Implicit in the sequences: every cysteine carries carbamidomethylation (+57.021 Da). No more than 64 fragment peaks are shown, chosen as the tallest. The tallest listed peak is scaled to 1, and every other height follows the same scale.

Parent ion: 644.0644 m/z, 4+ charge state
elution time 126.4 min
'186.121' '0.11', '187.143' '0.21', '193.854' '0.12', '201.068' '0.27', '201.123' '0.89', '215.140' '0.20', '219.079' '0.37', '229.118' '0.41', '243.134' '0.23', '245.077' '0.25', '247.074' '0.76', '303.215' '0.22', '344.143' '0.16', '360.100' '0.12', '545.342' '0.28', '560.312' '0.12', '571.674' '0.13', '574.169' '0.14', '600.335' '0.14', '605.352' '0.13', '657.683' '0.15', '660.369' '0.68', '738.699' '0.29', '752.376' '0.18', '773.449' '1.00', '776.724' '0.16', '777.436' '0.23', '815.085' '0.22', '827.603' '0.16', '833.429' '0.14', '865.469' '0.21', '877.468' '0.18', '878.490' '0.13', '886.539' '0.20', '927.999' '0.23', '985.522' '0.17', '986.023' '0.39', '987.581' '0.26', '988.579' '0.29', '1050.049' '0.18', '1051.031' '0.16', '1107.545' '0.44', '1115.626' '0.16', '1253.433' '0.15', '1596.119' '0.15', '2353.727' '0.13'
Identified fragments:
303.22 y2 +KR
545.34 y4 +LE
660.37 y5 +D
773.45 y6 +L
886.54 y7 +L
987.58 y8 +T
1115.63 y9 +Q
777.44 y12++ +KFY
877.47 y14++ +AE
928.00 y15++ +T
985.52 y16++ +D
1050.05 y17++ +E
1107.55 y18++ +D
738.70 y18+++
247.07 b2 +MD
219.08 a2
187.14 int. TL-CO
201.12 int. DI-CO
215.14 int. TL
229.12 int. DI
243.13 int. LE
245.08 int. DE
344.14 int. DID
360.10 int. DED
988.58 y8 isotope
Possible sequences: {"MDIDEDTAEKFYQTLLDLEKR": 0.99}
Modified residues: none
Precursor error: -3.2 ppm
Share of listed intensity explained: 71%
Bonds covered: 14 of 20
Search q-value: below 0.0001
Precursor neutral mass: 2572.228 Da
Stretches of unproven order: M1-D2, A8-E9, K10-Y12, L18-E19, K20-R21

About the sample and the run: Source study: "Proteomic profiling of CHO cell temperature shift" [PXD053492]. The specimen is from Cricetulus griseus. The sample: strain: CHO-K1 (monoclonal antibody producing); material: cells; medium: SFM-II; treatment: temperature shift to 31 °C. Digestion: trypsin. The spectra come from Orbitrap Eclipse, and fragmentation was by HCD.